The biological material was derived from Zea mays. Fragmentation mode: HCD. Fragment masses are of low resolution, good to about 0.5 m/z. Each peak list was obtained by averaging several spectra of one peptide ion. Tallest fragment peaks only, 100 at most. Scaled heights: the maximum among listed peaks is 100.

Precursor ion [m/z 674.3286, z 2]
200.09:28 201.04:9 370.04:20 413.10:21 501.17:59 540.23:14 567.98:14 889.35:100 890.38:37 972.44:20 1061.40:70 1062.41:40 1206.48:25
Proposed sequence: AAGSATDTATAGPTR (confidence 90%)
Mods: none | Explained intensity: 82% | Bond coverage: 4 of 14 | Stretches of unproven order: A1-G3, A5-T6, D7-T10, A11-R15
Peaks accounted for:
mz,ion
200.09,b3
413.10,y4-17
501.17,y5
889.35,y9
890.38,y9 isotope
972.44,y10-18
1061.40,y11
1062.41,y11 isotope